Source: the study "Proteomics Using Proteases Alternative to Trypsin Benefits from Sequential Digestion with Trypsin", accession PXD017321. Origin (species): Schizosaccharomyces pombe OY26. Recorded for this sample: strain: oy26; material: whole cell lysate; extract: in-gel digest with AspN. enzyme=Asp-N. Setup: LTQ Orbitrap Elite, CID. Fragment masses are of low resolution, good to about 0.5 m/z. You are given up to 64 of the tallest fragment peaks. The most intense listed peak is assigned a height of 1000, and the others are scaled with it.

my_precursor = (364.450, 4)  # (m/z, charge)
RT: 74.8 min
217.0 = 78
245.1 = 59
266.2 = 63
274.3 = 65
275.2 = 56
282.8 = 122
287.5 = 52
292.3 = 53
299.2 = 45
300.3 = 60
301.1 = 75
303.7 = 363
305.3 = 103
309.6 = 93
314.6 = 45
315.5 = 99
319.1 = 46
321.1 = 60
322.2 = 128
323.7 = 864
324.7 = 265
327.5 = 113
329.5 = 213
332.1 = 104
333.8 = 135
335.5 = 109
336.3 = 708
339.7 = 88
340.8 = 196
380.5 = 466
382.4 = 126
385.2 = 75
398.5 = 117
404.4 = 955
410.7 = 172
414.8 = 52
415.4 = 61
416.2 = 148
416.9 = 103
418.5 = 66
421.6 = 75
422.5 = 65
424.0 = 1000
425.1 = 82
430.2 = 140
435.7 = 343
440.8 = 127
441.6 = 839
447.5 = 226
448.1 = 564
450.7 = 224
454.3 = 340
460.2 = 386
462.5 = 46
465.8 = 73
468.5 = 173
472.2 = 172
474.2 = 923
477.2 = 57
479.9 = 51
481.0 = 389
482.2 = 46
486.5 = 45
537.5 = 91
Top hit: DEHINSLVRKML
Posterior probability: 99%
Modifications: none
Bond coverage: 5 of 11
Protein: Large ribosomal subunit protein uL30C (rpl701, O60143)
Protein positions: 240-251
Taxon: Schizosaccharomyces pombe
Labelled peaks:
b5++	305.3
y6++	380.5
y10+++	404.4
y7++	424.0
y8++	481.0
y9++	537.5